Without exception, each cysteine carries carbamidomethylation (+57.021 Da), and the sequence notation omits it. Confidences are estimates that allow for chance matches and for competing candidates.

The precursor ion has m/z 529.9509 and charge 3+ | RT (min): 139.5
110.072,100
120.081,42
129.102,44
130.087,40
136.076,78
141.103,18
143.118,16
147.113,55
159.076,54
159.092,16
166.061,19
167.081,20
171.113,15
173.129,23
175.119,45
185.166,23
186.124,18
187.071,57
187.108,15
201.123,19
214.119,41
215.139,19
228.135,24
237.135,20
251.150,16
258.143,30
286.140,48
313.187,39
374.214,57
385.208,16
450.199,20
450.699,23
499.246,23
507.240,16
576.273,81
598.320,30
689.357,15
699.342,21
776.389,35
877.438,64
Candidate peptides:
1) DAVVNVITSISN(deam)AQR - 98%
PTMs: deamidation on N12; Formula: C66H114N20O25; Mass error: +2.8 ppm; Matched intensity: 55%; Backbone bonds with an ion: 11 of 14; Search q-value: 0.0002; From protein: Annexin (nex-1, G5EEA8); Location: 33-47; Protein's organism: Caenorhabditis elegans; Residues whose order the peaks leave open: D1-A2, S11-N12, A13-Q14
Fragment annotation: y1 175.119, y3 374.214, y5 576.273, y6 689.357, y7 776.389, y8 877.438, b2 187.071, b3 286.140, b4 385.208, b5 499.246, b6 598.320, a2 159.076, a3 258.143, int. AV-CO 143.118, int. AV 171.113, int. SI-CO 173.129, int. VN-CO 186.124, int. SI 201.123, int. VN 214.119, int. IT 215.139, int. VVN 313.187

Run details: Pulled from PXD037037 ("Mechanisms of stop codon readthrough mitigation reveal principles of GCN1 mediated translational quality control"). Organisms in this study: Caenorhabditis elegans and Homo sapiens. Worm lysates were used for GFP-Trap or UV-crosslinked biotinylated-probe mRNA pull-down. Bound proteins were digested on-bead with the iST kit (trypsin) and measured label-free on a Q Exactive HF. The peptides come from proteins digested with trypsin. Fragment spectra were generated by HCD and measured on Q Exactive HF.